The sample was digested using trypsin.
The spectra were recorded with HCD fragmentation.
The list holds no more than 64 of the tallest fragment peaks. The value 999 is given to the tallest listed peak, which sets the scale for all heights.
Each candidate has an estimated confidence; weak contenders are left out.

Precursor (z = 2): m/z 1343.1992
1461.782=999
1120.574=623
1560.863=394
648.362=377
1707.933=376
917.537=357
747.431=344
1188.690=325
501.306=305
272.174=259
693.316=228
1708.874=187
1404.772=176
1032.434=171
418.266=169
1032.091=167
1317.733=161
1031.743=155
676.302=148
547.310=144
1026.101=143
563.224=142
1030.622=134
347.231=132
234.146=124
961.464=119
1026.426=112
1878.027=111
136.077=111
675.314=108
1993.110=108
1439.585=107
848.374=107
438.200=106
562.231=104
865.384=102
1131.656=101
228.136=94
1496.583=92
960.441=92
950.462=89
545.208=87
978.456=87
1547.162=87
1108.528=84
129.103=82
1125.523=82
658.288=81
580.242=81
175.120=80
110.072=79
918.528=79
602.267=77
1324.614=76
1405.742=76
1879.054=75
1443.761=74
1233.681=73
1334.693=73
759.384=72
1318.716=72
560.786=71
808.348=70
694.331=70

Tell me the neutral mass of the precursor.
It is 2684.384 Da, since (m/z − 1.00728) × 2 gives that value.

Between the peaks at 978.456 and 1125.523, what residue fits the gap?
The observed gap, 147.067, agrees with the residue mass of phenylalanine (F), 147.068.

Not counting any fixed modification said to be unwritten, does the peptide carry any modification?
Yes, list deamidation on N8.

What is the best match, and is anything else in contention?
SSAGYNLN[Deamidated]GLFVGSEGTLGIVTEATVK
ID confidence: highly likely

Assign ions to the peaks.
129.103 is y1-H2O; 136.077 is immonium Y; 228.136 is int NL; 347.231 is y3; 418.266 is y4; 547.310 is y5; 562.231 is b6-H2O; 563.224 is b6-NH3; 580.242 is b6; 648.362 is y6; 675.314 is b7-H2O; 676.302 is b7-NH3; 693.316 is b7; 747.431 is y7; 808.348 is b8; 865.384 is b9; 917.537 is y9; 950.462 is a10; 960.441 is b10-H2O; 978.456 is b10; 1030.622 is y10; 1125.523 is b11; 1131.656 is y11; 1188.690 is y12; 1317.733 is y13; 1334.693 is precursor-NH3++; 1404.772 is y14; 1443.761 is y15-H2O; 1461.782 is y15; 1560.863 is y16; 1707.933 is y17; 1878.027 is y19

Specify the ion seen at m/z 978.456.
m/z 978.456 is b10: the first 10 residues (SSAGYNLNGL), charge 1+.